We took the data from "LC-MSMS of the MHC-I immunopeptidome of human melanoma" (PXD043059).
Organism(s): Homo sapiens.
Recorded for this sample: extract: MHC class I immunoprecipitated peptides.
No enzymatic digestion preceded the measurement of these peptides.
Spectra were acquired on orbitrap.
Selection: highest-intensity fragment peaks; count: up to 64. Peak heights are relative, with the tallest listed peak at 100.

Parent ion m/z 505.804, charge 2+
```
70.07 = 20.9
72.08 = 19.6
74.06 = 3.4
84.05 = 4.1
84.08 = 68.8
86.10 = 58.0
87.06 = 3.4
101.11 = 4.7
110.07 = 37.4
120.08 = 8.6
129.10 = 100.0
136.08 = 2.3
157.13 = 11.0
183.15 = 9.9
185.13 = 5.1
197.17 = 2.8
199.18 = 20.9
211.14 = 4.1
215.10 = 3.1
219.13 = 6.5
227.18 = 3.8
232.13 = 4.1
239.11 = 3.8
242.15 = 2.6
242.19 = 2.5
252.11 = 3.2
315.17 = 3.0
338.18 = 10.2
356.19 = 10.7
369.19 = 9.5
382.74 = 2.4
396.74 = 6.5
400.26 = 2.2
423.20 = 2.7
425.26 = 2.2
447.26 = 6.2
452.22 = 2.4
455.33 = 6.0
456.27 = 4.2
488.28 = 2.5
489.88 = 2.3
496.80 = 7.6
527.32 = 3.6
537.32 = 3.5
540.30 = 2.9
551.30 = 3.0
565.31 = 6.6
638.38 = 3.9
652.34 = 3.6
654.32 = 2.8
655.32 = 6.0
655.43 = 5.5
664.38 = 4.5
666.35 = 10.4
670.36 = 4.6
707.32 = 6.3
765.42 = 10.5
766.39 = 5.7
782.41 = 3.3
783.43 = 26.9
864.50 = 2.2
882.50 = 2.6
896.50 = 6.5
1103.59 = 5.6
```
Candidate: KVLSNIHTV
Match probability: 99%
PTMs: none; Theoretical neutral mass: 1009.5920 Da; Backbone bonds with an ion: 6 of 8; Protein match: Nephrocystin-1 (NPHP1, O15259); Organism: Homo sapiens; Residues whose order the peaks leave open: S4-I6
Interpreted peaks:
- imm(V), 72.08
- imm(T), 74.06
- imm(K-NH3), 84.08
- imm(L/I), 86.10
- imm(N), 87.06
- a1, 101.11
- imm(H), 110.07
- b2-NH3, 211.14
- y2, 219.13
- internal-LSN, 315.17
- y3-H2O, 338.18
- y3, 356.19
- b7^2+, 396.74
- b8^2+, 447.26
- internal-SNIH, 452.22
- prec-H2O^2+, 496.80
- y5-H2O, 565.31
- b6-NH3, 638.38
- y6-H2O, 652.34
- y6, 670.36
- y7-H2O, 765.42
- y7, 783.43
- y8-H2O, 864.50
- y8, 882.50